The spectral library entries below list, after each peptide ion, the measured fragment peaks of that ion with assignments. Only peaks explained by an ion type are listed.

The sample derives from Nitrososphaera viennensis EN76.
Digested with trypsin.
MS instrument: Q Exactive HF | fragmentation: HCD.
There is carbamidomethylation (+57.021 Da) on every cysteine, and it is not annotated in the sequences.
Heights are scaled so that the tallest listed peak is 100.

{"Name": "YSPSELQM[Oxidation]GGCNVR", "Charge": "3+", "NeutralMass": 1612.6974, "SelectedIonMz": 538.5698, "peak_list": [[136.08, 100, "immonium Y"], [175.12, 41, "y1"], [223.11, 60, "a2"], [251.10, 29, "b2"], [274.19, 16, "y2"], [296.12, 22, "internal-PSE-H2O"], [314.13, 29, "internal-PSE"], [373.17, 11, "y7-CH4SO 2+"], [388.23, 14, "y3"], [405.17, 7, "y7 2+"], [427.22, 18, "internal-PSEL"], [546.22, 10, "b5-H2O"], [548.26, 14, "y4"], [555.27, 11, "internal-PSELQ"], [564.23, 10, "b5"], [605.28, 20, "y5"], [650.31, 8, "y12-CH4SO 2+"], [650.81, 8, "y12-CH4SO 2+ isotope"], [662.30, 92, "y6"], [682.30, 23, "y12 2+"], [745.34, 37, "y7-CH4SO"], [809.34, 35, "y7"], [873.40, 10, "y8-CH4SO"], [937.40, 12, "y8"]]}
Chance of being right: 99%

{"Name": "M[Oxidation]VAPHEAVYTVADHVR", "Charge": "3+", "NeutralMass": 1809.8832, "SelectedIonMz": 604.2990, "peak_list": [[136.08, 78, "immonium Y"], [175.12, 31, "y1"], [219.12, 63, "a2"], [235.12, 16, "internal-PH"], [247.11, 26, "b2"], [254.15, 12, "b3-CH4SO"], [274.19, 10, "y2"], [299.16, 11, "y5 2+"], [318.15, 29, "b3"], [341.15, 17, "b6 2+"], [348.69, 11, "y6 2+"], [364.16, 9, "internal-PHE"], [376.67, 28, "b7 2+"], [399.22, 12, "y7 2+"], [411.24, 58, "y3"], [426.21, 8, "b8 2+"], [435.20, 11, "internal-APHE"], [480.75, 9, "y8 2+"], [498.59, 9, "y13 3+"], [526.27, 35, "y4"], [549.26, 12, "b10-H2O 2+"], [582.97, 14, "precursor-CH4SO 3+"], [597.31, 100, "y5"], [696.38, 56, "y6"], [698.85, 14, "y12 2+"], [747.37, 48, "y13 2+"], [752.34, 22, "b7"], [782.89, 18, "y14 2+"], [787.41, 11, "b8-CH4SO"], [797.42, 70, "y7"], [823.41, 9, "a8"], [851.41, 59, "b8"], [960.48, 47, "y8"], [1014.47, 11, "b9"], [1059.55, 10, "y9"], [1097.50, 12, "b10-H2O"], [1115.51, 11, "b10"], [1130.59, 15, "y10"], [1259.63, 17, "y11"]]}
Chance of being right: 99%

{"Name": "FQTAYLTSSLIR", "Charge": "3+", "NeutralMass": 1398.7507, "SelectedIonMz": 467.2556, "peak_list": [[120.08, 92, "immonium F"], [136.08, 64, "immonium Y"], [145.10, 8, "internal-TA-CO"], [173.09, 12, "internal-TA"], [175.07, 4, "internal-SS"], [175.12, 34, "y1"], [207.11, 6, "internal-AY-CO"], [212.10, 6, "internal-QT-H2O"], [230.11, 6, "internal-QT"], [235.11, 8, "internal-AY"], [258.12, 7, "b2-H2O"], [259.11, 6, "b2-NH3"], [271.18, 5, "y2-NH3"], [276.13, 27, "b2"], [288.16, 6, "internal-SSL"], [288.20, 25, "y2"], [318.14, 6, "internal-TAY-H2O"], [336.15, 15, "internal-TAY"], [359.17, 8, "b3-H2O"], [377.18, 10, "b3"], [401.29, 25, "y3"], [430.21, 20, "b4-H2O"], [448.22, 15, "b4"], [488.32, 47, "y4"], [557.33, 6, "y5-H2O"], [575.35, 100, "y5"], [593.27, 8, "b5-H2O"], [611.28, 12, "b5"], [676.40, 73, "y6"], [771.47, 16, "y7-H2O"], [934.53, 10, "y8-H2O"], [1005.56, 6, "y9-H2O"]]}
Chance of being right: 99%

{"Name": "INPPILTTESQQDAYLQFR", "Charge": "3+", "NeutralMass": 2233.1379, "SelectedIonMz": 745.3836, "peak_list": [[120.08, 38, "immonium F"], [136.08, 34, "immonium Y"], [175.12, 25, "y1"], [183.15, 8, "internal-PI-CO"], [185.09, 9, "internal-TT-H2O"], [200.14, 11, "a2"], [203.10, 7, "internal-TT"], [211.11, 17, "b2-NH3"], [211.14, 9, "internal-PI"], [216.10, 22, "internal-SQ"], [228.13, 56, "b2"], [231.10, 9, "internal-TE"], [244.09, 10, "internal-QD"], [308.20, 39, "internal-PPI"], [322.19, 32, "y2"], [421.28, 30, "internal-PPIL"], [422.24, 7, "b4"], [450.24, 46, "y3"], [511.75, 9, "y8-H2O 2+"], [522.33, 17, "internal-PPILT"], [535.32, 12, "b5"], [563.33, 61, "y4"], [575.78, 7, "y9-H2O 2+"], [623.37, 8, "internal-PPILTT"], [631.38, 9, "b6-NH3"], [648.41, 18, "b6"], [726.39, 64, "y5"], [749.45, 12, "b7"], [797.43, 67, "y6"], [912.45, 100, "y7"], [979.54, 7, "b9"], [995.50, 12, "y17-NH3 2+"], [1004.01, 42, "y17 2+"], [1023.49, 16, "y8-NH3"], [1040.51, 70, "y8"], [1151.54, 9, "y9-NH3"], [1168.57, 13, "y9"], [1238.58, 6, "y10-NH3"], [1255.60, 20, "y10"], [1384.65, 7, "y11"], [1586.74, 7, "y13"]]}
Chance of being right: 99%